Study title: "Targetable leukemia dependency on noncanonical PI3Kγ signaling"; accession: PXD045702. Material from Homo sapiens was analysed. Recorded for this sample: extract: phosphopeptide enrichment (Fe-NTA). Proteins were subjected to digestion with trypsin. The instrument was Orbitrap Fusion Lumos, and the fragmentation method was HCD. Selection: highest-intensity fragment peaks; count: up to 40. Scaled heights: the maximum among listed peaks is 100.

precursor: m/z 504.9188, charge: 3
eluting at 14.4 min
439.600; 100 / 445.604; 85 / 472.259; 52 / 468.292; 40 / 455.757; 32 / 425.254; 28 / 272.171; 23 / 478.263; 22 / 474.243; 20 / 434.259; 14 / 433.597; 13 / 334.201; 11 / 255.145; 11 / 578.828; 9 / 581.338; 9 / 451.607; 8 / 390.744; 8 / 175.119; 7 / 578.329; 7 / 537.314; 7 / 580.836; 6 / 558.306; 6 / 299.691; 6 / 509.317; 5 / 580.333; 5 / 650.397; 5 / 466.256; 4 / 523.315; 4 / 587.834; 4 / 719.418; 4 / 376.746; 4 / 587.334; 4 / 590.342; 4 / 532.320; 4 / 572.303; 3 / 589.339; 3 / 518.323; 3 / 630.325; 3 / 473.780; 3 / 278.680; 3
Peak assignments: 175.119 = y1, 255.145 = y2-NH3, 272.171 = y2, 299.691 = b2++, 334.201 = b3-H3PO4++, 390.744 = b4-H3PO4++, 468.292 = y4, 472.259 = precursor-H3PO4+++, 474.243 = b5-H3PO4++, 537.314 = y5-H3PO4, 572.303 = b7-H3PO4++, 581.338 = b2-NH3, 650.397 = y6-H3PO4
Hits: {"(+304.21)-HRS(+79.97)LS(+79.97)PVPR": "confident"}
Explained intensity: 34% | Species: Homo sapiens | Neutral mass: 1511.735 Da | Stretches of unproven order: H1-R2, S3-S5, P6-V7